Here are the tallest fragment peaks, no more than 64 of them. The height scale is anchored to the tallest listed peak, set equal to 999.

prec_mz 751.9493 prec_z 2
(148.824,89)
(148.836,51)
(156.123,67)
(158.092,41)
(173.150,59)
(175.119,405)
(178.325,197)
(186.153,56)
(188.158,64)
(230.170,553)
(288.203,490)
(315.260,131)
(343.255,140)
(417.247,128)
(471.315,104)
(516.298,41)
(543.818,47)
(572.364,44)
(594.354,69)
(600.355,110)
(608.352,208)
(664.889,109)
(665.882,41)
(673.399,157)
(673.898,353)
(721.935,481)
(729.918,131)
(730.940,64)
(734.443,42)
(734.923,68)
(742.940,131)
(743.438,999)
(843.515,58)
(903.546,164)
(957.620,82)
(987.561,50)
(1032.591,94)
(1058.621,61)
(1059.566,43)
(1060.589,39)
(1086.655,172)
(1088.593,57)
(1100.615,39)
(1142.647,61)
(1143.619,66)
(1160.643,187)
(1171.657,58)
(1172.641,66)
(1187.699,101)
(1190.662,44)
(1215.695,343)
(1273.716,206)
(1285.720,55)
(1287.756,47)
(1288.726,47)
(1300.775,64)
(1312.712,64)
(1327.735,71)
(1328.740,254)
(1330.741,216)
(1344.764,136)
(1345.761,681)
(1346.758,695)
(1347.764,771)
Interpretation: [TMT6plex]-LQEK[TMT6plex]EELR (99%)
Modified residues: a TMT 6/10/11-plex tag on the N-terminus and a TMT 6/10/11-plex tag on K4 | Elemental formula: C60[13C]8H117N15[15N]2O20 | Calculated monoisotopic mass: 1501.8870 Da | Precursor mass error: -2.0 ppm | Cleavages seen: 7 of 7 | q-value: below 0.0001
Ion assignments:
(148.824,89) <none>
(148.836,51) <none>
(156.123,67) <none>
(158.092,41) <y1-17>
(173.150,59) <none>
(175.119,405) <y1>
(178.325,197) <none>
(186.153,56) <none>
(188.158,64) <none>
(230.170,553) <tag ion>
(288.203,490) <y2>
(315.260,131) <a1>
(343.255,140) <b1>
(417.247,128) <y3>
(471.315,104) <b2>
(516.298,41) <none>
(543.818,47) <none>
(572.364,44) <a3>
(594.354,69) <none>
(600.355,110) <b3>
(608.352,208) <b6^2+>
(664.889,109) <b7^2+>
(665.882,41) <none>
(673.399,157) <none>
(673.898,353) <none>
(721.935,481) <none>
(729.918,131) <none>
(730.940,64) <none>
(734.443,42) <none>
(734.923,68) <none>
(742.940,131) <parent-18^2+>
(743.438,999) <parent-17^2+>
(843.515,58) <none>
(903.546,164) <y5>
(957.620,82) <b4>
(987.561,50) <none>
(1032.591,94) <y6>
(1058.621,61) <none>
(1059.566,43) <none>
(1060.589,39) <none>
(1086.655,172) <b5>
(1088.593,57) <none>
(1100.615,39) <none>
(1142.647,61) <y7-18>
(1143.619,66) <y7-17>
(1160.643,187) <y7>
(1171.657,58) <none>
(1172.641,66) <none>
(1187.699,101) <a6>
(1190.662,44) <none>
(1215.695,343) <b6>
(1273.716,206) <none>
(1285.720,55) <none>
(1287.756,47) <none>
(1288.726,47) <none>
(1300.775,64) <none>
(1312.712,64) <none>
(1327.735,71) <none>
(1328.740,254) <none>
(1330.741,216) <none>
(1344.764,136) <none>
(1345.761,681) <none>
(1346.758,695) <none>
(1347.764,771) <none>
Further peaks fit a co-eluting peptide: [TMT6plex]-GQTLTLTQQQR/2 at m/z 751.93, with b3 at 516.298, b6 at 843.515, y8 at 987.561, b10 at 1328.740

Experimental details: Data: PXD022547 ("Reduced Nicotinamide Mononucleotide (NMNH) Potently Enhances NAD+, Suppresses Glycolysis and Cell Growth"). The sample was taken from Homo sapiens. Enzymatic digestion was performed using trypsin. Which instrument and fragmentation? Orbitrap Fusion Lumos and HCD.